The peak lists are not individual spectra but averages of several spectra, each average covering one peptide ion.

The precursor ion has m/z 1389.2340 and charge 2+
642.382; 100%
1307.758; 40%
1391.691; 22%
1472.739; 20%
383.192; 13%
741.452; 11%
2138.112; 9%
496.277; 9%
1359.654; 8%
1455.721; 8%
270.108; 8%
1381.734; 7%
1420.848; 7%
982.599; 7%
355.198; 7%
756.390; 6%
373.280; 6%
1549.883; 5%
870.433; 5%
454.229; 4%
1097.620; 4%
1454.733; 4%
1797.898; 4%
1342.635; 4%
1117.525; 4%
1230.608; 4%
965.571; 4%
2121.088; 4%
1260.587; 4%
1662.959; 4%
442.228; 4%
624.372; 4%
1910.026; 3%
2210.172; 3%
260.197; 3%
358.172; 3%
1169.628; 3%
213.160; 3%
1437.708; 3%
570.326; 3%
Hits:
1) VIN(+0.98)DKGEN(+0.98)GWLEIPIDQLVPGDIIK 0.90
Matched intensity: 62%
Backbone bonds with an ion: 11 of 24
Protein: Magnesium-transporting ATPase, P-type 1 (mgtA, P0ABB8)
Species: Escherichia coli
Order not shown by the fragments: V1-I2, N3-W10, P14-I15, Q17-L18, P20-D22, I24-K25
Assignments: {"b2": 213.16, "y2": 260.20, "int PGD": 270.11, "y3": 373.28, "int PGDI": 383.19, "int PIDQ": 454.23, "int PGDII": 496.28, "y6-H2O": 624.37, "y6": 642.38, "y7": 741.45, "y9-NH3": 965.57, "y9": 982.60, "y10": 1097.62, "y12": 1307.76, "y13": 1420.85, "y14": 1549.88, "y15": 1662.96}

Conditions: The sample comes from Escherichia coli. Acquired with HCD fragmentation.